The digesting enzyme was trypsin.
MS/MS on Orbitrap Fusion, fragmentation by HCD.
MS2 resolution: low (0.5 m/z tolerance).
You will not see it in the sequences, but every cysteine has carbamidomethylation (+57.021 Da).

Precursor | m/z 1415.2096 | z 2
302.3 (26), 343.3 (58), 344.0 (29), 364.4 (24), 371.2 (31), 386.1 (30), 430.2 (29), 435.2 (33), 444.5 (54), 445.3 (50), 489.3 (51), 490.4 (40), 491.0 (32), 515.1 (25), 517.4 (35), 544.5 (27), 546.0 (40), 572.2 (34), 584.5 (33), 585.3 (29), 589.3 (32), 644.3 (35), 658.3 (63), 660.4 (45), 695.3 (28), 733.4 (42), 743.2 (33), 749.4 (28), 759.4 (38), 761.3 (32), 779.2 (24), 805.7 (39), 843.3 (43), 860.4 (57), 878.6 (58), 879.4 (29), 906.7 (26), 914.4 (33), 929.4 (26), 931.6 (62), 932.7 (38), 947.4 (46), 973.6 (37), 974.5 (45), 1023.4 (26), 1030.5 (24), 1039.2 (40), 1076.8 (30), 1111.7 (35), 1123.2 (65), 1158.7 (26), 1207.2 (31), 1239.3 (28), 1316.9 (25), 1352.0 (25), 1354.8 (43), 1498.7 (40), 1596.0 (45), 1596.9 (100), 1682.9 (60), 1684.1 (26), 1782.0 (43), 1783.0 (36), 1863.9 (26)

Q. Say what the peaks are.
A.
m/z 658.3: y6
m/z 931.6: b10-H2O
m/z 1682.9: y17
m/z 343.3: y3
m/z 878.6: b9
m/z 860.4: b9-H2O
m/z 444.5: y4
m/z 660.4: b7-H2O
m/z 1596.0: y16
m/z 1782.0: y18
m/z 1354.8: y13
m/z 1498.7: y15
m/z 805.7: y7
m/z 932.7: b10-H2O M+1
m/z 973.6: y9
m/z 1783.0: y18 M+1
m/z 761.3: b8-H2O
m/z 589.3: b6-H2O
m/z 371.2: b4-H2O
m/z 1076.8: y22 2+
m/z 1684.1: y17 M+1
m/z 1158.7: y11
m/z 1863.9: y19-NH3
m/z 779.2: b8
m/z 1030.5: b11-H2O

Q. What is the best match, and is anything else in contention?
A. {"TDDGAFATVAVVSPGSPVANPAFDVTPAR": "99%"}

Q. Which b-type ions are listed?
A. b8 and b9.

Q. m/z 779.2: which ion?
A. The ion at m/z 779.2 is b8, corresponding to the first 8 residues (TDDGAFAT), charge 1+.

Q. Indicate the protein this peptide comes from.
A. Methylthioribose-1-phosphate isomerase (mtnA, B7KZ66), residues 307 to 335.

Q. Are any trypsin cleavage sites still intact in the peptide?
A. Missed sites: 0.